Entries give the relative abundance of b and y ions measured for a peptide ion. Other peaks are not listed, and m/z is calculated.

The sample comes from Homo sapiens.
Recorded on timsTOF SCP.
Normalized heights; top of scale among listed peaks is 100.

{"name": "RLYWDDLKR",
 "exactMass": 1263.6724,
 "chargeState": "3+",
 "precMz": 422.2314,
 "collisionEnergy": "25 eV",
 "mz": [266.166,270.192,303.214,416.298,433.256,531.325,619.335,646.352,734.362,832.431,849.389],
 "intensity": [78,91,100,65,97,37,43,52,69,31,13],
 "label": ["y4++","b2","y2","y3","b3","y4","b4","y5","b5","y6","b6"]}

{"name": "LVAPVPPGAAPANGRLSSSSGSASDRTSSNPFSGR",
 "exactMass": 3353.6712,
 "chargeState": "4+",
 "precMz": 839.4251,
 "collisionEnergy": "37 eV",
 "mz": [284.197,381.250,476.728,480.318,554.778,563.294,691.326,741.433,763.353,851.401],
 "intensity": [100,65,62,75,96,86,90,65,54,60],
 "label": ["b3","b4","y9++","b5","y10++","y5","y13++","b16++","y15++","y8"]}

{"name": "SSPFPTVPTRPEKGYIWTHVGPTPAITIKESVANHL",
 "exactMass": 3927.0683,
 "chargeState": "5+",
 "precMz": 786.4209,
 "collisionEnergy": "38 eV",
 "mz": [269.161,383.204,419.193,449.243,454.241,505.785,553.309,556.309,640.341,696.896,716.361,769.384,824.457,873.991,897.479,942.521,972.504,993.044,1141.092],
 "intensity": [100,48,30,46,43,42,75,15,42,44,58,74,50,30,77,46,45,49,41],
 "label": ["y2","y3","b4","y8++","y4","y9++","y5","y10++","y6","y13++","b7","y7","y16++","y17++","y8","y18++","b17++","y19++","b20++"]}

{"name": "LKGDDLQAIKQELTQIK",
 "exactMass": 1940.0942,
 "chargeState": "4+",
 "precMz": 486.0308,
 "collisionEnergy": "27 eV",
 "mz": [242.186,388.255,414.235,489.303,494.295,529.262,602.387,642.346,731.430,770.404,841.441,841.460],
 "intensity": [100,32,24,64,40,99,82,52,73,61,35,21],
 "label": ["b2","y3","b4","y4","y8++","b5","y5","b6","y6","b7","b8","b15++"]}

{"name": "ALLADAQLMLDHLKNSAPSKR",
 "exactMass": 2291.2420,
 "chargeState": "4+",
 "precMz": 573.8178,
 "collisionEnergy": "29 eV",
 "mz": [298.213,380.209,444.257,484.277,487.299,500.799,555.314,558.336,569.328,626.841,645.368,683.372,683.383,748.904,759.411,796.456,805.446,869.475,887.506,904.994,962.507,998.026,1000.590,1137.649],
 "intensity": [42,44,40,22,31,19,22,28,48,75,10,27,23,100,26,20,43,25,51,58,26,28,5,25],
 "label": ["b3","y7++","y8++","b5","y4","y9++","b6","y5","y10++","y11++","y6","b7","y12++","y13++","y7","b8","y14++","y15++","y8","y16++","y17++","y18++","y9","y10"]}

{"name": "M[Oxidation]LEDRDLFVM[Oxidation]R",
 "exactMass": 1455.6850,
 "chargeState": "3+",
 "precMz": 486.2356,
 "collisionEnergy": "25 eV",
 "mz": [322.154,421.223,534.269,568.276,568.291,598.790,655.332,681.375,776.324,796.402,889.408],
 "intensity": [65,65,42,19,15,100,44,35,44,21,19],
 "label": ["y2","y3","y8++","b9++","y4","y9++","y10++","y5","b6","y6","b7"]}

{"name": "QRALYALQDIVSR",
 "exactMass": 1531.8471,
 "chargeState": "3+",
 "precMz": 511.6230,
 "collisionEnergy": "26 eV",
 "mz": [262.151,352.198,356.204,361.219,408.740,469.288,474.303,589.330,589.332,624.851,632.352,703.389,717.389,816.473],
 "intensity": [58,34,35,46,58,31,26,58,48,48,34,100,25,34],
 "label": ["y2","b6++","b3","y3","b7++","b4","y4","y5","y10++","y11++","b5","b6","y6","b7"]}

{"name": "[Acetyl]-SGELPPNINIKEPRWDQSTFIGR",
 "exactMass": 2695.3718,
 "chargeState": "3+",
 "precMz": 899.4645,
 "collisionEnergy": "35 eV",
 "mz": [316.114,429.198,526.251,681.849,746.371,794.428,808.431,850.430,887.468,923.982,1086.071,1134.598],
 "intensity": [100,39,12,47,33,31,6,18,27,23,20,28],
 "label": ["b3","b4","b5","y11++","y12++","b14++","y7","b8","b15++","y15++","y18++","y19++"]}

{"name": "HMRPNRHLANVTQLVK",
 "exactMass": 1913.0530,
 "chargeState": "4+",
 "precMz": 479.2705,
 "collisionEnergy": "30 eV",
 "mz": [359.265,396.706,425.208,465.235,487.324,522.261,557.296,588.372,614.317,636.303,663.852,714.375,778.405,834.947],
 "intensity": [61,100,18,65,22,39,76,34,80,46,41,63,58,31],
 "label": ["y3","b6++","b3","b7++","y4","b4","b9++","y5","b10++","b5","b11++","b12++","b13++","b14++"]}